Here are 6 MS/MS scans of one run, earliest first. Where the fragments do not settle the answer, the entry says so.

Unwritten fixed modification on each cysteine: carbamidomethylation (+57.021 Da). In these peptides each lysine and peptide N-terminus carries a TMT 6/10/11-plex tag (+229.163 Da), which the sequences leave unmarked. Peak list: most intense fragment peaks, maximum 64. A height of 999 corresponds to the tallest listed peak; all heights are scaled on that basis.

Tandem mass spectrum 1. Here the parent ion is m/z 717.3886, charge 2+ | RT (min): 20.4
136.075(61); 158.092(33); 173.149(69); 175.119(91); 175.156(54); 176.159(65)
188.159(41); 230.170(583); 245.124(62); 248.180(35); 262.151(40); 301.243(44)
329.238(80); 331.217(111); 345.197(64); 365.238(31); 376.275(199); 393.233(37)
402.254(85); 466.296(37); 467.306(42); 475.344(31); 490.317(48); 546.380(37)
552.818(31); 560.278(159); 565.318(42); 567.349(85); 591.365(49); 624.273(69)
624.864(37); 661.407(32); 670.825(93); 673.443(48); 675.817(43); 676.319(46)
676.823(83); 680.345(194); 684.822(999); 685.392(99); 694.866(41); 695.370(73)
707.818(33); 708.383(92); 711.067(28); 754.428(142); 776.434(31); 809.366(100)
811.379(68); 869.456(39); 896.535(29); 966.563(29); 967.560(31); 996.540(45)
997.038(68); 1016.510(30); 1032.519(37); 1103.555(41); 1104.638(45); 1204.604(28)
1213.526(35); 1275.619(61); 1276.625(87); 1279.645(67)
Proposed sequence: TAYDYTNK (0.99)
Annotated peaks: 136.08 (immonium Y), 230.17 (cleaved tag), 331.22 (b1), 376.28 (y1), 402.25 (b2), 490.32 (y2), 565.32 (b3), 591.37 (y3), 680.35 (b4), 708.38 (precursor-H2O++), 754.43 (y4), 869.46 (y5), 1032.52 (y6), 1103.56 (y7)

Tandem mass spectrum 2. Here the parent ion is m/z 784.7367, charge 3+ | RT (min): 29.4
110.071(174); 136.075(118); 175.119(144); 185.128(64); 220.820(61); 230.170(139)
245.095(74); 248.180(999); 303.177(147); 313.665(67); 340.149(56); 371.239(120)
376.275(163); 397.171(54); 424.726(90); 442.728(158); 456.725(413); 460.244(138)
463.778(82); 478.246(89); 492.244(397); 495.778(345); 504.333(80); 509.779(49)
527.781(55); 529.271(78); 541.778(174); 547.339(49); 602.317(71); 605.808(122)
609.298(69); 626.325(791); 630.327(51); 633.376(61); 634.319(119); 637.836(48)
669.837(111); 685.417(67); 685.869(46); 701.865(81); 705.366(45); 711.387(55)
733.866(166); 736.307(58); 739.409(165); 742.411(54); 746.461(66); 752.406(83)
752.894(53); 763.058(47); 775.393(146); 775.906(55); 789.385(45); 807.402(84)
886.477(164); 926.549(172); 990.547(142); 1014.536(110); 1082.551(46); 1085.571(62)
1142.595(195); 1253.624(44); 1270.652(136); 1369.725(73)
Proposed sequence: DDPVIQNAMPDGAPVENALR selected as M+1 (0.50)
Annotated peaks: 175.12 (y1), 230.17 (cleaved tag), 602.32 (y5), 1082.55 (b8)

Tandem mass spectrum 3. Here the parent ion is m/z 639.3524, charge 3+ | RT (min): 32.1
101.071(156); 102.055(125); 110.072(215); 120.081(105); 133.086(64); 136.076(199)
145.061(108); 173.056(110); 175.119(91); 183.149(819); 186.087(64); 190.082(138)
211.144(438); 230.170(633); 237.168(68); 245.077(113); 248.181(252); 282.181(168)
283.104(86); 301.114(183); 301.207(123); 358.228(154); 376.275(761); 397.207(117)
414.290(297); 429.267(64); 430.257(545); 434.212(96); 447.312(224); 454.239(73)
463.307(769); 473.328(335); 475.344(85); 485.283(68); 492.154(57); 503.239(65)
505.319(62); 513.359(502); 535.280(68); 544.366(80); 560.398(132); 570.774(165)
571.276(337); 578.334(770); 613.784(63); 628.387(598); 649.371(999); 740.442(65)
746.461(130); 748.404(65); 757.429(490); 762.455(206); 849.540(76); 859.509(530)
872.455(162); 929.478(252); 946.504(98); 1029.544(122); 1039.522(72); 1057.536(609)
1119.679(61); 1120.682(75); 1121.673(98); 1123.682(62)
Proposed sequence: ALVDEN(deam)GQPLADSK (0.99)
Annotated peaks: 101.07 (immonium Q), 102.06 (immonium E), 145.06 (internal-N(deam)G-CO), 173.06 (internal-N(deam)G), 183.15 (internal-PL-CO), 186.09 (internal-GQ), 211.14 (internal-PL), 230.17 (cleaved tag), 245.08 (internal-DE), 282.18 (internal-PLA), 301.11 (internal-N(deam)GQ), 301.21 (b1), 376.28 (y1), 397.21 (internal-PLAD), 414.29 (b2), 430.26 (y6++), 463.31 (y2), 485.28 (y7-H2O++), 513.36 (b3), 578.33 (y3), 628.39 (b4), 649.37 (y4), 757.43 (b5), 762.46 (y5), 859.51 (y6), 872.46 (b6), 929.48 (b7), 1029.54 (a8), 1039.52 (b8-H2O), 1057.54 (b8)

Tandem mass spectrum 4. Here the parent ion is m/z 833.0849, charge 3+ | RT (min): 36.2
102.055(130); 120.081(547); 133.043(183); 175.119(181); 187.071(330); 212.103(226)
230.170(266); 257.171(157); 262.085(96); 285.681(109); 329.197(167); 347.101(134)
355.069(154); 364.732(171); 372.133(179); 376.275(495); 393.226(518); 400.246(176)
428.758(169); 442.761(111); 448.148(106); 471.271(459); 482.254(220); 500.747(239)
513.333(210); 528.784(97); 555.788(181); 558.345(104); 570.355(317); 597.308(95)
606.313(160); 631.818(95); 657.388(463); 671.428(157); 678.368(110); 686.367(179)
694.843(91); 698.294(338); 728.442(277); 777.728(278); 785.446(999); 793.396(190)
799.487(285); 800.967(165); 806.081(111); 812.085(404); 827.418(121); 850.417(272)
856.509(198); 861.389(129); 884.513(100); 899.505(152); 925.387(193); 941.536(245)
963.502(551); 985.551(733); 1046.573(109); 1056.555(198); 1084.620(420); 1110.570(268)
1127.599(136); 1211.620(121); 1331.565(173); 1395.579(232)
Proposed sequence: M(ox)TTVNGLFTCADGVGASGHK (0.90)
Annotated peaks: 120.08 (immonium F), 133.04 (immonium C(cam)), 187.07 (internal-AD), 230.17 (cleaved tag), 257.17 (y2++), 262.09 (internal-TC), 285.68 (y3++), 329.20 (y4++), 347.10 (internal-CAD), 376.28 (y1), 393.23 (y6++), 442.76 (y7++), 448.15 (internal-TCAD), 471.27 (y8++), 513.33 (y2), 528.78 (y9++), 555.79 (y10-NH3++), 570.36 (y3), 657.39 (y4), 678.37 (b4), 694.84 (y12++), 785.45 (y6), 827.42 (precursor-NH3+++), 884.51 (y7), 941.54 (y8), 1056.56 (y9), 1110.57 (y10-NH3), 1127.60 (y10)

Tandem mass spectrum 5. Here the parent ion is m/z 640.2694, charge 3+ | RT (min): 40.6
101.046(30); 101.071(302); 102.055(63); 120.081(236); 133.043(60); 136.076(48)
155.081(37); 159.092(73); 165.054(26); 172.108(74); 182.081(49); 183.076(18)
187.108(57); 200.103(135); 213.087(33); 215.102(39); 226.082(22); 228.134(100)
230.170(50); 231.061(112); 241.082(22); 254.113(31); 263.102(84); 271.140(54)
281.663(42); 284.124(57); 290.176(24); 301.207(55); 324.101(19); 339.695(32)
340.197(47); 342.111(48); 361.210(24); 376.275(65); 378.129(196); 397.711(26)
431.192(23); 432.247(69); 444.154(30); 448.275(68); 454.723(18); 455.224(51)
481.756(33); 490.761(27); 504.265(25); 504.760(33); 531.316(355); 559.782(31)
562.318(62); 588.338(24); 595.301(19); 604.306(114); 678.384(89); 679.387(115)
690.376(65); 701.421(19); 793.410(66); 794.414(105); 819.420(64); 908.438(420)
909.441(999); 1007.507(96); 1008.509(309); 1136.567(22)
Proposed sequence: AFNQEPDACWECY (0.90)
Annotated peaks: 101.07 (immonium Q), 102.06 (immonium E), 120.08 (immonium F), 133.04 (immonium C(cam)), 136.08 (immonium Y), 159.09 (immonium W), 182.08 (y1), 230.17 (cleaved tag), 301.21 (b1), 324.10 (y2-H2O), 342.11 (y2), 448.28 (b2), 562.32 (b3), 690.38 (b4), 819.42 (b5)

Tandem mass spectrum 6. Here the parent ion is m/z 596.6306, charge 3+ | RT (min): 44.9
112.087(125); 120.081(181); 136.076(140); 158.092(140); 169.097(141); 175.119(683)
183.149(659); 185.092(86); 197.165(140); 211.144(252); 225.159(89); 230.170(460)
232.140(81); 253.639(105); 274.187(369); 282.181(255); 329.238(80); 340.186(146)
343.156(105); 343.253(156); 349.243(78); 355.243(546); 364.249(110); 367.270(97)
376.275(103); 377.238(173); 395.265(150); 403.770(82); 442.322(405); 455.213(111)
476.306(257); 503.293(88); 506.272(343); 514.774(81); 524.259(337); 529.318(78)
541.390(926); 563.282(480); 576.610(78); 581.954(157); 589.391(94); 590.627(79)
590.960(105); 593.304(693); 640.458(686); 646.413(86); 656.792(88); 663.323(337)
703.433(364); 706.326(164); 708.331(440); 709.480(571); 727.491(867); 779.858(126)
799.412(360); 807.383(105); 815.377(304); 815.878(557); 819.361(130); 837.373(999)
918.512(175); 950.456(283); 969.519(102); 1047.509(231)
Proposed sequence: FVIGGPMGDCGLTGR with a sodium ion in place of a proton (+21.982 Da) (unlocalised) (0.90)
Annotated peaks: 112.09 (immonium R-NH3), 120.08 (immonium F), 158.09 (y1-NH3), 175.12 (y1), 230.17 (cleaved tag), 232.14 (y2), 349.24 (a1), 377.24 (b1), 476.31 (b2), 503.29 (y5), 589.39 (b3), 590.63 (precursor-H2O+++), 590.96 (precursor-NH3+++), 646.41 (b4), 656.79 (y13++), 663.32 (y6), 703.43 (b5), 706.33 (y14++)

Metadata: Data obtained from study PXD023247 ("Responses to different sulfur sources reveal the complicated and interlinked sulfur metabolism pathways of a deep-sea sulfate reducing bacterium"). Species: Oceanidesulfovibrio marinus. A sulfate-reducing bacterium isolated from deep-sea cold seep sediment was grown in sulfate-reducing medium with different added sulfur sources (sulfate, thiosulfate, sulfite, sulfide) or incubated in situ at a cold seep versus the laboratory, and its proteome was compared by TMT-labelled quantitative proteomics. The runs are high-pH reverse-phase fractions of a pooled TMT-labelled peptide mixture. Conditions of this sample: run type: fraction series; strain: CS1; material: cells. The proteins were cleaved with trypsin. Acquisition details: instrument Q Exactive Plus, fragmentation HCD.